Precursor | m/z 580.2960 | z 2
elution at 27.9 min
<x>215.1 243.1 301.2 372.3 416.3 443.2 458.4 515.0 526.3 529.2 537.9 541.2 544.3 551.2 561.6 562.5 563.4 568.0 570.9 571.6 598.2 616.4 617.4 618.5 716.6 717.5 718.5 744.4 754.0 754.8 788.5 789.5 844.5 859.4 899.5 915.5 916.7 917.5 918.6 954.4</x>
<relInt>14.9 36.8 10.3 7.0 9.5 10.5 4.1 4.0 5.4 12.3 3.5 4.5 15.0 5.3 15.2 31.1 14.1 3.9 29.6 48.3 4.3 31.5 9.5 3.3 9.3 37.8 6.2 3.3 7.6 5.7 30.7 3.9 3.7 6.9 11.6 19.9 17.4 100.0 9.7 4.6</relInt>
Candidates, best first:
* LEEATSLDGPK (0.99)
Modified residues: none | Share of listed intensity explained: 69% | Backbone bonds with an ion: 7 of 10 | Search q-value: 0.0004 | Observed mass: 1158.577 Da | Order not fixed by the main ion series: L1-E2, G9-K11
Peak annotations: a2 at 215.1 | b2 at 243.1 | y3 at 301.2 | b3 at 372.3 | y4 at 416.3 | b4 at 443.2 | b5-H2O at 526.3 | y5 at 529.2 | b5 at 544.3 | prec-H2O(2+) at 571.6 | y6-H2O at 598.2 | y6 at 616.4 | y6 iso1 at 617.4 | y7 at 717.5 | y7 iso1 at 718.5 | b7 at 744.4 | y8 at 788.5 | y8 iso1 at 789.5 | b8 at 859.4 | y9-H2O at 899.5 | y9 at 917.5 | y9 iso1 at 918.6

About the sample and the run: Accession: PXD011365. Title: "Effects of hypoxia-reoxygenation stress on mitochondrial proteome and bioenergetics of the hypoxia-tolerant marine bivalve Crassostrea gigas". Source species: Magallana gigas. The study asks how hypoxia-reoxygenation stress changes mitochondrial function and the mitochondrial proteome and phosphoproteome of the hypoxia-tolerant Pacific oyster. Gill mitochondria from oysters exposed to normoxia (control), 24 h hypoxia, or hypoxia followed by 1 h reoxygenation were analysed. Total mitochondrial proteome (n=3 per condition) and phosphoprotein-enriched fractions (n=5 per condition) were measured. Sample details: material: gill mitochondria. Protease for the digest: trypsin. How were the ions fragmented? By CID. Fragment m/z values are accurate only to about 0.5.